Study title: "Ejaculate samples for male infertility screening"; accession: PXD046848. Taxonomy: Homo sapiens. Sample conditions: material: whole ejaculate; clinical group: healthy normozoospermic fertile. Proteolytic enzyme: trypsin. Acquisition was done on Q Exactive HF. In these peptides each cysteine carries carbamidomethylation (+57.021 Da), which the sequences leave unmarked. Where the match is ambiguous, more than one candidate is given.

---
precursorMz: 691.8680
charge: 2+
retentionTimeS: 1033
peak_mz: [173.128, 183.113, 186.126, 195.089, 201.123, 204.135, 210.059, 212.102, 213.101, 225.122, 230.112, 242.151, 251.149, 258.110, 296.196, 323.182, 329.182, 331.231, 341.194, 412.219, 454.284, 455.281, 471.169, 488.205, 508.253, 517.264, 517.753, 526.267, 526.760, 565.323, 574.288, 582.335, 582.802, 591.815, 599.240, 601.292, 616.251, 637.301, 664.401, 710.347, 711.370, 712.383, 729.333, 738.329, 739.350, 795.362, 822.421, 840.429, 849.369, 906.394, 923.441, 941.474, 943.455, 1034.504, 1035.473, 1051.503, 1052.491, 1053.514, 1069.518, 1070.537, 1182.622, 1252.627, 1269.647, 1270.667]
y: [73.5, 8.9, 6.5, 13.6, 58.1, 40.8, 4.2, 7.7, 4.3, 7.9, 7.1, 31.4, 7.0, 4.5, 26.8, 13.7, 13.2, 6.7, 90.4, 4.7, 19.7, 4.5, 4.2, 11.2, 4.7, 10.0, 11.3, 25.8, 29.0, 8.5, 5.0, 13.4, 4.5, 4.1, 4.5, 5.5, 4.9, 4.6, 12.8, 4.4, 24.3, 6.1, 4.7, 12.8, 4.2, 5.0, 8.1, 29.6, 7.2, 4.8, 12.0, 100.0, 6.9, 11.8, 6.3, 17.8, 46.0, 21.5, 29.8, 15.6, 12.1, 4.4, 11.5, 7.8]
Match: ISIQTEEQIHGK, very strong, 99%
Calculated mass: 1381.7201 Da | Intensity explained: 77% | Backbone bonds with an ion: 10 of 11 | Protein match: Semenogelin-2 (SEMG2, Q02383) | Species: Homo sapiens | Observed mass: 1381.721 Da | Cleavage: one end was not made by the enzyme
Peaks accounted for: y2 at 204.135, y3 at 341.194, y4 at 454.284, y5 at 582.335, y6 at 711.370, y7 at 840.429, y8 at 941.474, y9 at 1069.518, y10 at 1182.622, y10++ at 591.815, y11 at 1269.647, b2 at 201.123, y2-H2O at 186.126, y3-H2O at 323.182, y7-H2O at 822.421, y8-H2O at 923.441, y9-H2O at 1051.503, y9-NH3 at 1052.491, y9-H2O++ at 526.267, y9-NH3++ at 526.760, y10-H2O++ at 582.802, y11-NH3 at 1252.627, b2-H2O at 183.113, b3-H2O at 296.196, a2 at 173.128, int. HG at 195.089, int. QT-H2O at 212.102, int. QT at 230.112, int. IQ at 242.151, int. IH at 251.149, int. EQ at 258.110, int. SIQ at 329.182, int. EQIH at 508.253